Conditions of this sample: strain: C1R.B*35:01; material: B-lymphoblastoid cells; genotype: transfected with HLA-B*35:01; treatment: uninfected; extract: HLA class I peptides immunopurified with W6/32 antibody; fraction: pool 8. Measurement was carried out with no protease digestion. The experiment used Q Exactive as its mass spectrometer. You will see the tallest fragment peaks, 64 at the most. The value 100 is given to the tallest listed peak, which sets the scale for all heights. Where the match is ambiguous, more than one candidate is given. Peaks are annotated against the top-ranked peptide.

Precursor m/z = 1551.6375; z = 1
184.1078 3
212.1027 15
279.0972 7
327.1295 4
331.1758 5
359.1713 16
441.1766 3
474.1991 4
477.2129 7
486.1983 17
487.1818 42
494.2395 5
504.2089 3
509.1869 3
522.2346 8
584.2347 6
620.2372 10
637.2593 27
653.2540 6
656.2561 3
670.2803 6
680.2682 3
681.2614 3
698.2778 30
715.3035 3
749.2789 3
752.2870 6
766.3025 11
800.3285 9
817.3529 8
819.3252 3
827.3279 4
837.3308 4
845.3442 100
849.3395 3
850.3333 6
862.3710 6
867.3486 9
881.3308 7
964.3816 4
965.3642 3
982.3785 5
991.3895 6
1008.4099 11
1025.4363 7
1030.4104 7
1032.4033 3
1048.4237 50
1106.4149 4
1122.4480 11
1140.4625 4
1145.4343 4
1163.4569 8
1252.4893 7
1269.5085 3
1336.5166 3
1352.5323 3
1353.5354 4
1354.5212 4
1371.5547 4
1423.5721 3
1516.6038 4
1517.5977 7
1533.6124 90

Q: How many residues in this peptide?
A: Length: 12 residues.

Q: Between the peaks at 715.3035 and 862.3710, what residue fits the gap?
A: A residue mass of 147.0684, that of phenylalanine (F), matches the observed gap of 147.0675.

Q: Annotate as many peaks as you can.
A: 837.3308: y6, 1048.4237: y8 +PN, 1163.4569: y9 +D, 1423.5721: y11 +PY, 504.2089: b4, 715.3035: b6 +PN, 862.3710: b7 +F, 1025.4363: b8 +Y, 1140.4625: b9 +D, 1269.5085: b10 +E, 509.1869: y4-H2O, 819.3252: y6-H2O, 1030.4104: y8-H2O, 1145.4343: y9-H2O, 698.2778: b6-NH3, 845.3442: b7-NH3, 1008.4099: b8-NH3, 1122.4480: b9-H2O, 1252.4893: b10-NH3, 1352.5323: b11-H2O, 1353.5354: b11-NH3, 1533.6124: precursor-H2O, 184.1078: int. PN-CO, 212.1027: int. PN, 279.0972: int. YD, 327.1295: int. DPN, 359.1713: int. PNF, 474.1991: int. DPNF, 522.2346: int. PNFY, 637.2593: int. PNFYD, 766.3025: int. PNFYDE

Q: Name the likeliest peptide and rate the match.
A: {"QPYDPNFYDETY": "99%"}